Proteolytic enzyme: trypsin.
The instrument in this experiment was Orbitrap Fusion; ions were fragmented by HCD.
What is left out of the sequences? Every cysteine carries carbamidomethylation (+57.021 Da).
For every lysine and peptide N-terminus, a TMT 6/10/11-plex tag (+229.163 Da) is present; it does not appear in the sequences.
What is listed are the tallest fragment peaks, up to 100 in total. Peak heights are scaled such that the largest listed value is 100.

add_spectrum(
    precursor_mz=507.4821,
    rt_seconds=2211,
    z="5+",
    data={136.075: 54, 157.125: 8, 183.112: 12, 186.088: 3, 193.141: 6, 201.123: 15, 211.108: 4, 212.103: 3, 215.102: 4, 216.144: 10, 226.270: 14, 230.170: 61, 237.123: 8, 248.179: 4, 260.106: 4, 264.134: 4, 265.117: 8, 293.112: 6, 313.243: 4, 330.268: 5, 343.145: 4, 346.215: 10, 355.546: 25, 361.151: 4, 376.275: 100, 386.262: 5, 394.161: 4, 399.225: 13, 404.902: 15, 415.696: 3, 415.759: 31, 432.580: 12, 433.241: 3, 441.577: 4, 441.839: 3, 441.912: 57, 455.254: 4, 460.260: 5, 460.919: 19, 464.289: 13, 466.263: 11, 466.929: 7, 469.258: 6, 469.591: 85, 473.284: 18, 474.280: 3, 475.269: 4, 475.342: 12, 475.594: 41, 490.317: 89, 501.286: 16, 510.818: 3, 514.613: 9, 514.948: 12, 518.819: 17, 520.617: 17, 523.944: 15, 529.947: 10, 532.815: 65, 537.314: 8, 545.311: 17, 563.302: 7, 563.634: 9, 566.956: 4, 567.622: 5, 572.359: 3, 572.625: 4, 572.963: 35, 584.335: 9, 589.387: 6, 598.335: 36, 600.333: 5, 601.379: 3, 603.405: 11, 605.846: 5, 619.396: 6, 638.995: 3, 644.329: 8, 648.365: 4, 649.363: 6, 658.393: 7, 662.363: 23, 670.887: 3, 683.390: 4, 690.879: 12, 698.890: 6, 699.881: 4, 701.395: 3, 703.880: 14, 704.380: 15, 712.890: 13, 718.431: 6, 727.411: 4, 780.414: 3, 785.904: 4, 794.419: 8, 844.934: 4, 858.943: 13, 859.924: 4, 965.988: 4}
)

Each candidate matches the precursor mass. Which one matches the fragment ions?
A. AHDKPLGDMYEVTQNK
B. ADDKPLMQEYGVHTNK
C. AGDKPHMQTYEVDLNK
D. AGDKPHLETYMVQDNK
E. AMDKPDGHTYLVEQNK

Selected: C, AGDKPHMQTYEVDLNK. Ion matches (b and y): 5 for A, 2 for B, 20 for C, 6 for D and 3 for E.

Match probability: 0.90
Ion assignments:
- 136.075: imm(Y)
- 215.102: int(VD)
- 230.170: tag ion
- 237.123: int(TY-CO)
- 260.106: int(MQ)
- 265.117: int(TY)
- 293.112: int(YE)
- 343.145: int(MQT-H2O)
- 355.546: b6+++
- 361.151: int(MQT)
- 376.275: y1
- 394.161: int(TYE)
- 399.225: b7+++
- 415.759: b4++
- 441.912: b8+++
- 464.289: b5++
- 475.594: b9+++
- 490.317: y2
- 529.947: b10+++
- 532.815: b6++
- 572.963: b11+++
- 598.335: b7++
- 603.405: y3
- 644.329: b13+++
- 662.363: b8++
- 701.395: y4-NH3
- 703.880: b9-H2O++
- 704.380: b9-NH3++
- 712.890: b9++
- 718.431: y4
- 785.904: b10-NH3++
- 794.419: b10++
- 858.943: b11++
- 965.988: b13++